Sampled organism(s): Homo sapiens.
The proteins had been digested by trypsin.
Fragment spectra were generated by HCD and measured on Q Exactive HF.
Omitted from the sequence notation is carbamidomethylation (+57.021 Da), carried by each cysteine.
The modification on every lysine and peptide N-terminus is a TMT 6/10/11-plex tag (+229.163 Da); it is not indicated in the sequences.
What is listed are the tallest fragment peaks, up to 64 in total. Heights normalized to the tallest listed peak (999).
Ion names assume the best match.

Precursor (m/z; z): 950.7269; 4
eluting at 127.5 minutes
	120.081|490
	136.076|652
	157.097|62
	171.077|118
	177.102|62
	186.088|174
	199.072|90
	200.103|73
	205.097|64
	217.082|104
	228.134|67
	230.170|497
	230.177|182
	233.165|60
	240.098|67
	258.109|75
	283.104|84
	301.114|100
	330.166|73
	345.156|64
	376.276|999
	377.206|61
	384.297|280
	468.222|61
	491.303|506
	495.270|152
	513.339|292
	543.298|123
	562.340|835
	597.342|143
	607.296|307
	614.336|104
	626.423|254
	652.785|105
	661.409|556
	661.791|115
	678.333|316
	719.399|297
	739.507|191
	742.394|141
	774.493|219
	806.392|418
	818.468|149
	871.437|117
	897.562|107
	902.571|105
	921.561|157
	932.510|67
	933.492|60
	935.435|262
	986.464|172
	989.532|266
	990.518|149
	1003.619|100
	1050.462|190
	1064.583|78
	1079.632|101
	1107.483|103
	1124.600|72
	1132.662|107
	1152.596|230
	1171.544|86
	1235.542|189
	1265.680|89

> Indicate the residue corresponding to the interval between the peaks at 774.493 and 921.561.
The match is phenylalanine (F): gap 147.068, residue mass 147.068.

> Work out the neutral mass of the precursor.
3798.878 Da [(m/z − 1.00728) × 4].

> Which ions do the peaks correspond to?
120.081 = immonium F; 136.076 = immonium Y; 157.097 = int. GV; 177.102 = int. FG-28; 186.088 = int. GQ; 199.072 = int. SE-18; 200.103 = int. AQ; 205.097 = int. FG; 217.082 = int. SE; 230.170 = cleaved tag; 240.098 = int. QE-18; 258.109 = int. QE; 301.114 = int. DGQ; 330.166 = int. SEL; 376.276 = y(1); 377.206 = b(1); 491.303 = y(2); 543.298 = b(3)-64; 562.340 = y(3); 607.296 = b(3); 614.336 = b(4)-64; 661.409 = y(4); 678.333 = b(4); 742.394 = b(5)-64; 774.493 = y(5); 806.392 = b(5); 871.437 = b(6)-64; 921.561 = y(6); 935.435 = b(6); 986.464 = b(7)-64; 1050.462 = b(7); 1079.632 = y(8); 1107.483 = b(8); 1171.544 = b(9)-64; 1235.542 = b(9)

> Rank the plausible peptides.
M[Oxidation]TEAQEDGQSTSELIGQFGVGFYSAFLVADK (prob. 0.99)